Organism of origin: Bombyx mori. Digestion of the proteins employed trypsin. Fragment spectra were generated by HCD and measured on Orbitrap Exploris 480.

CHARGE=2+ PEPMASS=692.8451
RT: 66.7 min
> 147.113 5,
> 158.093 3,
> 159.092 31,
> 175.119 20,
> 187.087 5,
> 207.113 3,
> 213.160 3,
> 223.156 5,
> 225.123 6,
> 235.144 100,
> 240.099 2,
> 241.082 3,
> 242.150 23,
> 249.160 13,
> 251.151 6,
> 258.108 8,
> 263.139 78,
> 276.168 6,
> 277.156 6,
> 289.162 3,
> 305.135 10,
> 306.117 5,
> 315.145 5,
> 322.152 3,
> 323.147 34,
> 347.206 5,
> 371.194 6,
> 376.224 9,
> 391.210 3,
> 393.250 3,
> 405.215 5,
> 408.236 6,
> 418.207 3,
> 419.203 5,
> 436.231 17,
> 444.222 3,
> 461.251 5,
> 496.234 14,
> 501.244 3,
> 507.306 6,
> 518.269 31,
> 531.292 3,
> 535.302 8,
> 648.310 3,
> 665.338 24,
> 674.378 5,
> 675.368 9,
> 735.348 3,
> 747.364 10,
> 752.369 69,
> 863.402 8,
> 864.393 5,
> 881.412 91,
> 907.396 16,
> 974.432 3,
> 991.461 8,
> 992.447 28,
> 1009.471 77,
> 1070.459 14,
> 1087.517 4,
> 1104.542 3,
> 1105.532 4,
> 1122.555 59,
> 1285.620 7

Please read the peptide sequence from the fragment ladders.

The precursor at m/z 692.8451 with charge 2+ has a neutral mass of 1383.676 Da.

y series, reading in from the C-terminus, initial value water plus a proton (19.018):
y1 175.119: +156.101 = R
y2 276.168: +101.049 = T
y3 347.206: +71.038 = A
y4 461.251: +114.045 = N
y5 518.269: +57.018 = G
y6 665.338: +147.069 = F
y7 752.369: +87.031 = S
y8 881.412: +129.043 = E
y9 1009.471: +128.059 = Q
y10 1122.555: +113.084 = L/I
y11 1285.620: +163.065 = Y
Final y -> MH+: 99.06 = V

The b ladder begins at 1.007 (a proton) and is read from the N-terminus:
b2 263.139: +262.132 = a gap (could be V + Y, in either order)
b3 376.224: +113.085 = L/I

Answer: the peptide is VYLQESFGNATR, with calculated mass 1383.678 Da. The steps do not tell L from I, so the letters chosen there are not shown by the ladders.

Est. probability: 99%
What each peak is:
- 175.119: y1
- 276.168: y2
- 347.206: y3
- 461.251: y4
- 518.269: y5
- 665.338: y6
- 752.369: y7
- 881.412: y8
- 1009.471: y9
- 1122.555: y10
- 1285.620: y11
- 263.139: b2
- 376.224: b3
- 158.093: y1-NH3
- 444.222: y4-NH3
- 501.244: y5-NH3
- 648.310: y6-NH3
- 735.348: y7-NH3
- 863.402: y8-H2O
- 864.393: y8-NH3
- 991.461: y9-H2O
- 992.447: y9-NH3
- 496.234: y9-H2O(2+)
- 1104.542: y10-H2O
- 1105.532: y10-NH3
- 235.144: a2
- 240.099: internal QE-H2O
- 242.150: internal LQ
- 249.160: internal YL-CO
- 258.108: internal QE
- 277.156: internal YL
- 371.194: internal LQE
- 405.215: internal YLQ